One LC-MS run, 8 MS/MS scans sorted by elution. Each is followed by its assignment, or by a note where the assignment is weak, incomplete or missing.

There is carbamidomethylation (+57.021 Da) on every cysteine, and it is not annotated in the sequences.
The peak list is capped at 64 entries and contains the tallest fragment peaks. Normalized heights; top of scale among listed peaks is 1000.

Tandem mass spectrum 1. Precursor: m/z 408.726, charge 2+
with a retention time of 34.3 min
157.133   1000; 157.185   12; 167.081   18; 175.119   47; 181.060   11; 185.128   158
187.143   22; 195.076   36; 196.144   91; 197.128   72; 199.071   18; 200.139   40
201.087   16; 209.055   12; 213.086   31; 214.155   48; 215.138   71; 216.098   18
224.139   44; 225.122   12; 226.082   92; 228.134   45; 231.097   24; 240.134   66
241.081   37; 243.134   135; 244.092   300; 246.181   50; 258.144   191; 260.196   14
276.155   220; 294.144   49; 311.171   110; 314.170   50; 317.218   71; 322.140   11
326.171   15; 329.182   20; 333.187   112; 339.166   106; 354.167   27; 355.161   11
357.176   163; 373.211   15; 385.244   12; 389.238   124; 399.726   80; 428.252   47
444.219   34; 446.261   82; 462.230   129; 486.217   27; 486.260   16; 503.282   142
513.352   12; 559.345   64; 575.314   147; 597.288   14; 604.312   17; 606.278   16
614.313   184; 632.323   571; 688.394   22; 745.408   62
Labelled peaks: 157.133 -> a2 | 185.128 -> b2 | 200.139 -> NI-CO internal | 215.138 -> IE-CO internal | 216.098 -> EN-CO internal | 225.122 -> IE-H2O internal | 226.082 -> EN-H2O internal | 228.134 -> NI internal | 243.134 -> IE internal | 244.092 -> EN internal | 258.144 -> y2-H2O | 276.155 -> y2 | 314.170 -> b3 | 339.166 -> IEN-H2O internal | 357.176 -> IEN internal | 373.211 -> y6(2+) | 389.238 -> y3 | 486.217 -> ENIE internal | 486.260 -> y4-NH3 | 503.282 -> y4 | 614.313 -> y5-H2O | 632.323 -> y5 | 745.408 -> y6
Candidates, best first:
1) AIENIEK (0.98)

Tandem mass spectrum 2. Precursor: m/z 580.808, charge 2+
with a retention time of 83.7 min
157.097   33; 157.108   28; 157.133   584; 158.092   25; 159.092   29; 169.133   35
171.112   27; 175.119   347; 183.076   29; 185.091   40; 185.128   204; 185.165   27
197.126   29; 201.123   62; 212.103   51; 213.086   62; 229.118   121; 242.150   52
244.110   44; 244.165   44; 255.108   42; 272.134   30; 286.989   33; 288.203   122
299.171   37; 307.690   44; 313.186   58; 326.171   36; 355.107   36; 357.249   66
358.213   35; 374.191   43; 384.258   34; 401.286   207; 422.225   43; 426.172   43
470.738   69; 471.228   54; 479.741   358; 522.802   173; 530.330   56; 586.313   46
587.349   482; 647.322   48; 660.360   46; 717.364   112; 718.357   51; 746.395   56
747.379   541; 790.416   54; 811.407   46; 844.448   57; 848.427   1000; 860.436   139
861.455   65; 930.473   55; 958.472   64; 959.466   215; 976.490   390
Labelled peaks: 157.108 -> y1-H2O | 157.133 -> a2 | 158.092 -> y1-NH3 | 175.119 -> y1 | 185.128 -> b2 | 242.150 -> LQ internal | 288.203 -> y2 | 313.186 -> b3 | 374.191 -> y6(2+) | 384.258 -> y3-NH3 | 401.286 -> y3 | 479.741 -> y8-H2O(2+) | 530.330 -> y4 | 587.349 -> y5 | 747.379 -> y6 | 848.427 -> y7 | 958.472 -> y8-H2O | 959.466 -> y8-NH3 | 976.490 -> y8
Candidates, best first:
1) ALQTCGELLR (0.99)

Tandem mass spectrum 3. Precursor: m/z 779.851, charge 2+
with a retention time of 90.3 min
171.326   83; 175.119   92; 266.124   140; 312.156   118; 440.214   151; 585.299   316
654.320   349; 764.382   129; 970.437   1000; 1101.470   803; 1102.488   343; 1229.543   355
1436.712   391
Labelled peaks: 175.119 -> y1 | 312.156 -> b3-H2O | 440.214 -> b4-H2O | 654.320 -> y5 | 970.437 -> y8 | 1101.470 -> y9 | 1229.543 -> y10
Candidates, best first:
1) ESLQMGCVSYTQR (0.90)

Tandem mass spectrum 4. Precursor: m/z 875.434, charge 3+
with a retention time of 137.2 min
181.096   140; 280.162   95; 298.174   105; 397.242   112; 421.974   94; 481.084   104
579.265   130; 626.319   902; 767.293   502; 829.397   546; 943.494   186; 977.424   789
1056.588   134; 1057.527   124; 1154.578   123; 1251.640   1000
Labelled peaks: 280.162 -> PTV-H2O internal | 298.174 -> PTV internal | 397.242 -> PTVV internal | 579.265 -> b12-H2O(2+) | 626.319 -> y12(2+) | 767.293 -> b8 | 977.424 -> b10 | 1057.527 -> y10 | 1154.578 -> y11 | 1251.640 -> y12
Candidates, best first:
1) AEHAADGDPLPTVVPPGPDNPLGPYK (0.60)

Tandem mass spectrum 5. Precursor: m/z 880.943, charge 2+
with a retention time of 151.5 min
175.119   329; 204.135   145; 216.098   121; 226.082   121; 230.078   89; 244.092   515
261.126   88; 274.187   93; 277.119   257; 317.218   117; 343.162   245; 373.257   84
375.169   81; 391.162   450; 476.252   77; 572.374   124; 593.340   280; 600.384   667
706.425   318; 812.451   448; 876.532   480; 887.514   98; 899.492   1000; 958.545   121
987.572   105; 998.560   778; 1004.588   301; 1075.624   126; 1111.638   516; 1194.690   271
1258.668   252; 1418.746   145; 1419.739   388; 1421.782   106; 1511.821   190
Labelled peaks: 175.119 -> y1 | 216.098 -> a2 | 226.082 -> b2-H2O | 244.092 -> b2 | 274.187 -> y2 | 343.162 -> b3 | 373.257 -> y3 | 593.340 -> y5 | 706.425 -> y6 | 876.532 -> y8 | 987.572 -> y9-NH3 | 1004.588 -> y9 | 1075.624 -> y10 | 1418.746 -> y13
Candidates, best first:
1) NEVDNNAQGILGYVVR (0.90)
Apparently also in the isolation window: FENLM[+15.9949]IVSPDIGGVVR (2+), giving 277.119 -> b2 | 391.162 -> b3 | 600.384 -> y6 | 899.492 -> y9 | 998.560 -> y10

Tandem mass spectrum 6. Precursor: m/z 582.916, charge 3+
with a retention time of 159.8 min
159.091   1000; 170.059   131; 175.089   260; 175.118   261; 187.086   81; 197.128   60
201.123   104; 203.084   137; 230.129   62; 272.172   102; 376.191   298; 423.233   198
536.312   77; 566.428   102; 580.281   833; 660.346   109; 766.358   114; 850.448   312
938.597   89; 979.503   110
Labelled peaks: 159.091 -> imm(W) | 175.089 -> a2 | 175.118 -> y1 | 203.084 -> b2 | 376.191 -> y3 | 580.281 -> y5 | 766.358 -> y6
Candidates, best first:
1) AMAWYDNEWGFSNR (0.90)

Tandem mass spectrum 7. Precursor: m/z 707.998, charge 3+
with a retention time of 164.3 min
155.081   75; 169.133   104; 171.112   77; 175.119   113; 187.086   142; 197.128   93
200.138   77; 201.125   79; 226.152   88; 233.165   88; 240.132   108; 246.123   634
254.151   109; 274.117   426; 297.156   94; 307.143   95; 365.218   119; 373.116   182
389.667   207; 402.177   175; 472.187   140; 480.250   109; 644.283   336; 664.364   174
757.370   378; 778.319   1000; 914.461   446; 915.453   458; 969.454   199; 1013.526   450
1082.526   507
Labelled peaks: 201.125 -> a2 | 307.143 -> y2 | 373.116 -> PCD internal | 389.667 -> y6(2+) | 472.187 -> VPCD internal | 644.283 -> b5 | 757.370 -> b6 | 778.319 -> y6 | 969.454 -> b8 | 1082.526 -> b9
Candidates, best first:
1) VEMHFLPDIYVPCDVCK (0.90)
Apparently also in the isolation window: SWQVSYALDFAK (2+), giving 274.117 -> b2 | 365.218 -> y3 | 402.177 -> b3 | 664.364 -> y6 | 914.461 -> y8 | 1013.526 -> y9

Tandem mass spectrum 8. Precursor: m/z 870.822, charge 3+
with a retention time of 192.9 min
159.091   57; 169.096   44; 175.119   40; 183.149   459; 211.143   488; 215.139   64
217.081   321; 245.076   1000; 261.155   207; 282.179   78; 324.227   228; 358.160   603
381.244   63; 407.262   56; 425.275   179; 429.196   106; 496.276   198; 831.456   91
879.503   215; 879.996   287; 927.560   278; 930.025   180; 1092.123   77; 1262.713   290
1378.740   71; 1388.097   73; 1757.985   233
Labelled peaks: 169.096 -> AP internal | 183.149 -> PI-CO internal | 211.143 -> PI internal | 215.139 -> IT internal | 217.081 -> a2 | 245.076 -> b2 | 261.155 -> y2 | 282.179 -> IAP internal | 324.227 -> PII internal | 358.160 -> b3 | 425.275 -> PIIT internal | 429.196 -> b4 | 496.276 -> PIGLD internal | 879.503 -> y16(2+) | 927.560 -> y8 | 930.025 -> y17(2+) | 1262.713 -> y11 | 1757.985 -> y16
Candidates, best first:
1) DEIAPIITPIGLDPTHPFPLLVNK (0.90)

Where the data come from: The sample is from Pseudomonas aeruginosa PAO1. Sample details: material: cells; medium: M9 minimal medium; time: 16 h (mid-log phase). enzyme=trypsin. The mass spectrometer was Q Exactive.